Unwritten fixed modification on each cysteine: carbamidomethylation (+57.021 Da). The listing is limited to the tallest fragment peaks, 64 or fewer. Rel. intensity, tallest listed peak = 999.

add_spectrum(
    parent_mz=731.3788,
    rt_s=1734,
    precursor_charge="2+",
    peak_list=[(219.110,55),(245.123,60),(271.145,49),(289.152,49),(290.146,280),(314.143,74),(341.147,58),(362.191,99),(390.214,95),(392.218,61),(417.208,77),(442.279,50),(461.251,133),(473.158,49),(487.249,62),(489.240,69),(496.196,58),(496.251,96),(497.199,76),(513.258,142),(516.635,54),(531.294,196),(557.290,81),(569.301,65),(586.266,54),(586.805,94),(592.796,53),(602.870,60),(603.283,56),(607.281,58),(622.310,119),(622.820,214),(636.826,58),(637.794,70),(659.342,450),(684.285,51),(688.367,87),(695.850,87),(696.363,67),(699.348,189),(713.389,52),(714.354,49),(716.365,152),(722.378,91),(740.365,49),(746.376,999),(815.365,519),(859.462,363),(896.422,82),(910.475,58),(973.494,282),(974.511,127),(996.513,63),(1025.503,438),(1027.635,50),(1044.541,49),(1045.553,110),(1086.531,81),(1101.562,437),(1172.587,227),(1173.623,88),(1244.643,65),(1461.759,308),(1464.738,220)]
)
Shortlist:
* AFAAGANLSGANLER (near certain)
PTMs: none; Monoisotopic mass: 1460.7372 Da; Bonds covered: 10 of 14; From protein: Pentapeptide repeat protein (CCNA_02343, A0A0H3C8U2); Location: 145-159; Species: Caulobacter vibrioides; Measured neutral mass: 1460.743 Da; Residues whose order the peaks leave open: G10-A11, N12-R15
Peak assignments: 531.294 = y4, 659.342 = y6, 746.376 = y7, 859.462 = y8, 973.494 = y9, 487.249 = y9++, 1044.541 = y10, 1101.562 = y11, 1172.587 = y12, 586.805 = y12++, 622.310 = y13++, 695.850 = y14++, 219.110 = b2, 290.146 = b3, 489.240 = b6, 603.283 = b7, 716.365 = b8, 586.266 = b7-NH3, 699.348 = b8-NH3, 688.367 = a8, 722.378 = precursor-H2O++, 314.143 = int AGAN

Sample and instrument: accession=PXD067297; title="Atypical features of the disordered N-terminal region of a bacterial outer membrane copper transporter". The sample derives from Caulobacter vibrioides NA1000. Cleaved with trypsin. Instrument: timsTOF Pro.